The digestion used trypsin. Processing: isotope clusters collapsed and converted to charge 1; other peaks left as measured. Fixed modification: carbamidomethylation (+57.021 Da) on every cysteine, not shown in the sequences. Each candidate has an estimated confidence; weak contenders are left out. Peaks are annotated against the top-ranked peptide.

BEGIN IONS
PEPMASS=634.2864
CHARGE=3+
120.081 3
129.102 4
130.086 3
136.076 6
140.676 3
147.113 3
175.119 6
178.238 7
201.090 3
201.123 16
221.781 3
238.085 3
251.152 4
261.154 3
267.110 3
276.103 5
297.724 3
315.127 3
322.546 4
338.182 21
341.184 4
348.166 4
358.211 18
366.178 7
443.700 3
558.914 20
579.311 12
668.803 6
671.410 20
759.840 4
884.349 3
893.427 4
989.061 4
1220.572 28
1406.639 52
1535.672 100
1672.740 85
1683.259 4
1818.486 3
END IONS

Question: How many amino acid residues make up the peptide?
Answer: Residue count: 15.

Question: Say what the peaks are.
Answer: 175.119 is y1, 338.182 is y2, 1220.572 is y9, 1406.639 is y11, 1535.672 is y12, 1672.740 is y13, 893.427 is y14 2+, 366.178 is b3, 759.840 is y12-NH3 2+, 348.166 is b3-H2O, 201.123 is a2, 251.152 is int(IH), 267.110 is int(HE), 120.081 is imm F, 136.076 is imm Y

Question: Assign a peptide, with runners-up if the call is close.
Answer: DIHEADYFTERGEYR
Assignment confidence: 99%